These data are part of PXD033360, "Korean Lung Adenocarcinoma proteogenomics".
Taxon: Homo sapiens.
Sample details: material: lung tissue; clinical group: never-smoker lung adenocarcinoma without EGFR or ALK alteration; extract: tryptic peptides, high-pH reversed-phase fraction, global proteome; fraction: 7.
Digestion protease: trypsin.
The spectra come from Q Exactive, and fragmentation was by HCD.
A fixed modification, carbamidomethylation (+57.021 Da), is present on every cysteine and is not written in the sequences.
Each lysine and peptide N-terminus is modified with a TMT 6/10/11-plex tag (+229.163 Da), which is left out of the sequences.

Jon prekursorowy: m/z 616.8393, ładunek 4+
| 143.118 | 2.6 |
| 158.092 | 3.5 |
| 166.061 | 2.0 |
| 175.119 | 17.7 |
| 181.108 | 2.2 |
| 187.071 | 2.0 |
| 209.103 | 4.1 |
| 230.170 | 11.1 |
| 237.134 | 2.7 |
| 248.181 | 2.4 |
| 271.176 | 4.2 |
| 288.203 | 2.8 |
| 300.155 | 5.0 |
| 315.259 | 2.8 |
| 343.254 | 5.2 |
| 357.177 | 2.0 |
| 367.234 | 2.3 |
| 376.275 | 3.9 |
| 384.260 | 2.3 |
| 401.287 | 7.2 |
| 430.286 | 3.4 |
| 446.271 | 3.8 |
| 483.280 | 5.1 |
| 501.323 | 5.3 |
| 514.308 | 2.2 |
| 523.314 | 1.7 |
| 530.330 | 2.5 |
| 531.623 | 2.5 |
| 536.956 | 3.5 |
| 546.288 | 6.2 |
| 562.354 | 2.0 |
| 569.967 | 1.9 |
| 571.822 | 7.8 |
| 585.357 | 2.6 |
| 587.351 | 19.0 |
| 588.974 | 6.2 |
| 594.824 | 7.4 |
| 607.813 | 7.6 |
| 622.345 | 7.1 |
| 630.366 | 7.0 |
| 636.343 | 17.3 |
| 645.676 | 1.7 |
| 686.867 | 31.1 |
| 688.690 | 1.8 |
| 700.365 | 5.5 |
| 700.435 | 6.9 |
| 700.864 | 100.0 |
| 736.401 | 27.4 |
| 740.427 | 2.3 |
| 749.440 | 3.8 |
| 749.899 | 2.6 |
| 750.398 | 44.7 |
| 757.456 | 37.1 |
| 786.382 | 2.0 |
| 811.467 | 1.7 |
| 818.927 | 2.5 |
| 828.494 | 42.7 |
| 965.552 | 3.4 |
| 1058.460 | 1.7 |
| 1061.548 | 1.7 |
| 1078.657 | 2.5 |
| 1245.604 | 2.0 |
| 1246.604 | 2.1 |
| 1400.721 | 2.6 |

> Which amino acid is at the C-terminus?
Arginine, i.e. R.

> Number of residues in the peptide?
The peptide has 20 residues.

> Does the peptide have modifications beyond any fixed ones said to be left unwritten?
No, none.

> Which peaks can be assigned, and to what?
175.119 -> y1+ | 288.203 -> y2+ | 401.287 -> y3+ | 530.330 -> y4+ | 587.351 -> y5+ | 700.435 -> y6+ | 757.456 -> y7+ | 828.494 -> y8+ | 965.552 -> y9+ | 483.280 -> y9++ | 1061.548 -> y19++ | 343.254 -> b1+ | 430.286 -> b2+ | 501.323 -> b3+ | 630.366 -> b4+ | 514.308 -> b7++ | 571.822 -> b8++ | 636.343 -> b9++ | 1400.721 -> b10+ | 700.864 -> b10++ | 750.398 -> b11++ | 818.927 -> b12++ | 546.288 -> b12+++ | 569.967 -> b13+++ | 588.974 -> b14+++ | 645.676 -> b16+++ | 688.690 -> b17+++ | 158.092 -> y1-NH3+ | 271.176 -> y2-NH3+ | 384.260 -> y3-NH3+ | 811.467 -> y8-NH3+ | 315.259 -> a1+ | 181.108 -> int(HA-CO) | 187.071 -> int(GE) | 209.103 -> int(HA) | 237.134 -> int(VH) | 300.155 -> int(LGE) | 357.177 -> int(GLGE) | 230.170 -> tag ion

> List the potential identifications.
* LSAEQLRDEEVHAGLGELLR (confidence 0.99)

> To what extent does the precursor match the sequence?
The calculated m/z comes out at 616.8394, for an error of -0.1 ppm.

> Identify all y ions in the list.
y1, y2, y3, y4, y5, y6, y7, y8, y9 and y19.

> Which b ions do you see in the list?
b1, b2, b3, b4, b7, b8, b9, b10, b11, b12, b13, b14, b16 and b17.